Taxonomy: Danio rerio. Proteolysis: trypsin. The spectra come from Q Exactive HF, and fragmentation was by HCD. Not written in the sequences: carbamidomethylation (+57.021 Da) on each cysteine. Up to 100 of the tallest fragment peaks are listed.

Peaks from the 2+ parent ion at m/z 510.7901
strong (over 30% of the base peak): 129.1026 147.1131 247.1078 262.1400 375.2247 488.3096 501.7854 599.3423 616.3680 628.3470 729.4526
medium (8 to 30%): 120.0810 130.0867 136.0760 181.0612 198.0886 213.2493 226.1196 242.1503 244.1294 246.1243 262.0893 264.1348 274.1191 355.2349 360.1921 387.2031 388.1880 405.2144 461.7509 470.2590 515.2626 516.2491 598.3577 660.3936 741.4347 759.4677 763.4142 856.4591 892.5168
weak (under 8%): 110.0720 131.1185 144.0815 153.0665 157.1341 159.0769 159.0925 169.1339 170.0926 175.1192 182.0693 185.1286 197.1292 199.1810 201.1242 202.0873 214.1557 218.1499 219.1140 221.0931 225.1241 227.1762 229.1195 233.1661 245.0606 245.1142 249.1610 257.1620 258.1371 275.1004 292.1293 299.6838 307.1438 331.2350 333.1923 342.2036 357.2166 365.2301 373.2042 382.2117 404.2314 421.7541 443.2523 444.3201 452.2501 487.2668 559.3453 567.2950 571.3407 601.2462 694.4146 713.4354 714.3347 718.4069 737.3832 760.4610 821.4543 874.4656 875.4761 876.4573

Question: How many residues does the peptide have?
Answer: Peptide length = 8 residues.

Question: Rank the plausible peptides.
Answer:
#1 QYIQLLDK | 99%

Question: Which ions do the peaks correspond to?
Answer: 129.10 is y1-H2O; 130.09 is y1-NH3; 136.08 is immonium Y; 147.11 is y1; 199.18 is internal-LL-CO; 201.12 is internal-LD-CO; 214.16 is internal-IQ-CO; 227.18 is internal-LL; 229.12 is internal-LD; 242.15 is internal-IQ; 244.13 is y2-H2O; 245.11 is y2-NH3; 262.14 is y2; 264.13 is a2; 274.12 is b2-H2O; 275.10 is b2-NH3; 292.13 is b2; 299.68 is y5-H2O²⁺; 342.20 is internal-LLD; 355.23 is internal-IQL; 357.22 is y3-H2O; 365.23 is y6²⁺; 375.22 is y3; 387.20 is b3-H2O; 388.19 is b3-NH3; 405.21 is b3; 470.26 is internal-QLLD; 488.31 is y4; 501.79 is precursor-H2O²⁺; 515.26 is b4-H2O; 516.25 is b4-NH3; 598.36 is y5-H2O; 599.34 is y5-NH3; 616.37 is y5; 628.35 is b5-H2O; 729.45 is y6; 741.43 is b6-H2O; 856.46 is b7-H2O; 874.47 is b7; 875.48 is b7 isotope; 892.52 is y7

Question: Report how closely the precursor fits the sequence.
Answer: Calculated m/z 510.7898 implies an error of +0.5 ppm.

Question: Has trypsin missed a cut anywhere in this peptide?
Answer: None.

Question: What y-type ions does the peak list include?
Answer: y1, y2, y3, y4, y5, y6 and y7.

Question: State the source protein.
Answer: Methionine--tRNA ligase, cytoplasmic (mars1, A0AB32TPL0), residues 718 to 725.